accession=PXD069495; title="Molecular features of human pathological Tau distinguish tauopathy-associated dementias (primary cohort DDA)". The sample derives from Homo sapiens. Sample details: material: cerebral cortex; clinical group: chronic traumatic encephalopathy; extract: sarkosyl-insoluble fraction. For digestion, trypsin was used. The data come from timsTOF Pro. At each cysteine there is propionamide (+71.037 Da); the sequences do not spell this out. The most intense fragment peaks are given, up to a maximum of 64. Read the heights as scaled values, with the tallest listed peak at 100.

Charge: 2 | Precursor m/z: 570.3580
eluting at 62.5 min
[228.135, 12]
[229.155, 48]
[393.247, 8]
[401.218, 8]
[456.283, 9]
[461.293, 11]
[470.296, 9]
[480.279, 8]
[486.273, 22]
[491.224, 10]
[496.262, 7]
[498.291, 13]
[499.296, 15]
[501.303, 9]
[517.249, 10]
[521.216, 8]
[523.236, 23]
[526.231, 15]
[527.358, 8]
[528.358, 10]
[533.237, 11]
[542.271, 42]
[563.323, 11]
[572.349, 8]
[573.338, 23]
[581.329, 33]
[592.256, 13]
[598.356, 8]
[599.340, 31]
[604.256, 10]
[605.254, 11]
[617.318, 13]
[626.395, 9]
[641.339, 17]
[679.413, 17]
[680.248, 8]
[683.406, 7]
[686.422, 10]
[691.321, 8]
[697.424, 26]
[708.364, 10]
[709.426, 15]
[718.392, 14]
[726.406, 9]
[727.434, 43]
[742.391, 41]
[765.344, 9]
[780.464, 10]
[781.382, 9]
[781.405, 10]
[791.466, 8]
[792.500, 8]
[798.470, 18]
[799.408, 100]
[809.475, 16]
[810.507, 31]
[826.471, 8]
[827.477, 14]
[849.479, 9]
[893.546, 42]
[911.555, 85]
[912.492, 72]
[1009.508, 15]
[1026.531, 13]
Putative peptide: IAKPLSSLTPL [50%]; alternatively LAKPLSSLTPL [25%]
I/L variants: identical fragment masses.
What each peak is (best match): y2 +PL 229.16, y8 827.48, b7 697.42, b8 +L 810.51, b9 +T 911.56, b9²⁺ 456.28, y6-H2O 599.34, y8-H2O 809.48, b4-NH3 393.25, b7-H2O 679.41, b8-H2O 792.50, b9-H2O 893.55, PLSSL internal 498.29